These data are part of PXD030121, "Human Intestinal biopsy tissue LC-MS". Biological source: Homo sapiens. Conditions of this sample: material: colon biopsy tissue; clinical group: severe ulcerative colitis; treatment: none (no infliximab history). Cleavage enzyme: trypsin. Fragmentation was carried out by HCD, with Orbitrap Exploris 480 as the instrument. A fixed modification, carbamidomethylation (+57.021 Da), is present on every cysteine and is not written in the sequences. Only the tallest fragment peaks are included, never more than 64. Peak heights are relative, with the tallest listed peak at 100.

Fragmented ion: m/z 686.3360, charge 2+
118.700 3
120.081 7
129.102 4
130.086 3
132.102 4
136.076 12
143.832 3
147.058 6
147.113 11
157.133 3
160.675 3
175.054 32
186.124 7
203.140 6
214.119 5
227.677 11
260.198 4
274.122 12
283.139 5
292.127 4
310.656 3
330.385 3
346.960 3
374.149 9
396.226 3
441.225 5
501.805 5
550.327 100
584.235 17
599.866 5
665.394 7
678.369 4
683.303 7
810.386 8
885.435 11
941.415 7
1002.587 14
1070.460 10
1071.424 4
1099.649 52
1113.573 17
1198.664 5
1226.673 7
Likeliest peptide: NVCLPPEMEVAL
Conf.: 0.90
Modifications: only the fixed ones
Precursor error: +0.0 ppm
Matched intensity: 15%
Bond coverage: 8 of 11
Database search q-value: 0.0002
Neutral mass: 1370.657 Da
Residues whose order the peaks leave open: N1-V2, P5-E7
Matched peaks:
y8 885.44
b9 1070.46
b3 374.15
b7 810.39
b8 941.42
a2 186.12
y2 203.14
b2 214.12
y1 132.10